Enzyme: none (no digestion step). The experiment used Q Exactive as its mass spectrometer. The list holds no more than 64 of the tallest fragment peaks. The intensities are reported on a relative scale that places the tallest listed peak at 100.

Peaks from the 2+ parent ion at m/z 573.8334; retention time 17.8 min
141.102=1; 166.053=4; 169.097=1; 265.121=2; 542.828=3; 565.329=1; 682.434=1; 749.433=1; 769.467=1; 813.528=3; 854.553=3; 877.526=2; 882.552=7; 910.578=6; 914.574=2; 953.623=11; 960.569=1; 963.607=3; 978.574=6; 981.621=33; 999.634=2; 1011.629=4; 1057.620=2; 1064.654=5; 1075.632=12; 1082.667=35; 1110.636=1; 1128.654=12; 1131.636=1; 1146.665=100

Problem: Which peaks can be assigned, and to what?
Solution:
166.053 → y1 +M[Oxidation]
265.121 → y2 +V
749.433 → y6
877.526 → y7 +K
978.574 → y8 +T
1075.632 → y9 +P
169.097 → b2 +AP
682.434 → b6
769.467 → b7 +S
882.552 → b8 +L
981.621 → b9 +V
813.528 → y7-CH4SO
914.574 → y8-CH4SO
960.569 → y8-H2O
1011.629 → y9-CH4SO
1057.620 → y9-H2O
963.607 → b9-H2O
141.102 → a2
854.553 → a8
953.623 → a9
565.329 → parent-NH3(2+)
1146.665 → parent

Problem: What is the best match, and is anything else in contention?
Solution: APTKRKSLVM[Oxidation] 90%

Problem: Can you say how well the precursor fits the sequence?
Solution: A theoretical m/z of 573.8368 puts the error at -5.9 ppm.